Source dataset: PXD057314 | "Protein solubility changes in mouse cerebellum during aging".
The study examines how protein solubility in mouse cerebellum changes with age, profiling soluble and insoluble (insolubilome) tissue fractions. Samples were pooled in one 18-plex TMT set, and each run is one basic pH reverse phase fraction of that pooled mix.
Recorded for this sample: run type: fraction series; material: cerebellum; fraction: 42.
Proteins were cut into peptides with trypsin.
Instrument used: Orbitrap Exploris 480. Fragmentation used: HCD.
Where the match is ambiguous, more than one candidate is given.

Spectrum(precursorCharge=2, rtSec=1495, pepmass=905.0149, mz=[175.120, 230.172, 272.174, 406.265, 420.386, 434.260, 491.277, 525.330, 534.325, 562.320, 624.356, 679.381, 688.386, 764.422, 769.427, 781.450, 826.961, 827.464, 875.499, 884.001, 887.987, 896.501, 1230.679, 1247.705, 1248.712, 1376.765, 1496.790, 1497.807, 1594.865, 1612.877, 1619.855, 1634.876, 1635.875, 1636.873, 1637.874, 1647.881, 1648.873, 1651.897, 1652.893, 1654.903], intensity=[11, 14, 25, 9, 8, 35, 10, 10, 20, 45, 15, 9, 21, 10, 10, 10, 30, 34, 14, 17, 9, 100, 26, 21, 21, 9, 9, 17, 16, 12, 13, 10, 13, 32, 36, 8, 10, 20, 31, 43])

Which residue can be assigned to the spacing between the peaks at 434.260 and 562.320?
The spacing of 128.060 matches glutamine (Q), whose residue mass is 128.059.

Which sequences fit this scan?
1. (tmtpro)-EQPQLQQQPRPR | 99%

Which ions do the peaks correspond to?
mz,ion
175.120,y1
272.174,y2
525.330,y4
781.450,y6
1247.705,y10
624.356,y10(2+)
688.386,y11(2+)
434.260,b1
562.320,b2
769.427,b10(2+)
764.422,y6-NH3
1230.679,y10-NH3
406.265,a1
534.325,a2
896.501,prec-NH3(2+)
1248.712,y10 isotope

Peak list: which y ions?
y1, y2, y4, y6, y10 and y11.

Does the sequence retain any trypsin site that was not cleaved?
No, none.

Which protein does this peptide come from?
Hydroxysteroid dehydrogenase-like protein 2 (Hsdl2, Q2TPA8), residues 351 to 362.